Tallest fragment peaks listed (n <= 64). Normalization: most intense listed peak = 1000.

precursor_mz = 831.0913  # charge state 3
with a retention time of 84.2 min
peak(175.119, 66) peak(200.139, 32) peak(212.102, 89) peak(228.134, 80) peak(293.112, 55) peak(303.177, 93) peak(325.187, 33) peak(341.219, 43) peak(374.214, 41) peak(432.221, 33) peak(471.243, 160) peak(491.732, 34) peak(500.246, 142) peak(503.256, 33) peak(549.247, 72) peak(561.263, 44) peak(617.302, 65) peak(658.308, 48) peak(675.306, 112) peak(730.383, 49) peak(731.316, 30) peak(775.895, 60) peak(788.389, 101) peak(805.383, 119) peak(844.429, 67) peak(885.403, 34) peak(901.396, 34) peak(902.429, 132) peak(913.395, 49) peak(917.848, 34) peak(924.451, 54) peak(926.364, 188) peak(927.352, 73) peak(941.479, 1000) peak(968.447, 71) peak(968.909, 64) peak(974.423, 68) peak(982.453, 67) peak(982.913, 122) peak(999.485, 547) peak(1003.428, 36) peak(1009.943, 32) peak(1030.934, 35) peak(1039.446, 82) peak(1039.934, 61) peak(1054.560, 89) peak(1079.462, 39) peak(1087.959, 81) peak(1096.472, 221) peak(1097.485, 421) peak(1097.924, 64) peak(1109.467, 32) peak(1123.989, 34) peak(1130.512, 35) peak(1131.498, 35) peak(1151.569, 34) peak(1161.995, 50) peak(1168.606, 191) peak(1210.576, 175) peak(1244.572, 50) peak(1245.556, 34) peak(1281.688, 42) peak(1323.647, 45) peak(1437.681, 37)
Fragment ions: y1 (175.119); int NLI (341.219); y3 (432.221); y8 2+ (471.243); b14 2+ (775.895); y21 3+ (788.389); y8-NH3 (924.451); y8 (941.479); y18 2+ (999.485); y9 (1054.560); y10-NH3 (1151.569); y10 (1168.606); b12 (1323.647); b13 (1437.681)
Peptide: KHDITELNSDAVNLISHATQER
Est. probability: 90%
Theoretical neutral mass: 2490.2463 Da
Error: +2.3 ppm
Matched intensity: 40%
Bond coverage: 7 of 21
From protein: Transcription initiation factor TFIID subunit 4B (Taf4b, G5E8Z2)
Measured neutral mass: 2490.252 Da
Residues whose order the peaks leave open: H2-I4, T5-V12, I15-T19, Q20-E21

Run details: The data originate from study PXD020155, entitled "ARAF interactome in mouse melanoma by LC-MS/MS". The sample originates from Mus musculus. Recorded for this sample: strain: NRAS-mutated mouse melanoma cells; material: cultured melanoma cells; medium: HAM F-12 with 10% fetal bovine serum; extract: anti-ARAF immunoprecipitation, on-bead tryptic digest. Protein digestion was performed with trypsin. Fragmentation was carried out by HCD, with Q Exactive HF-X as the instrument.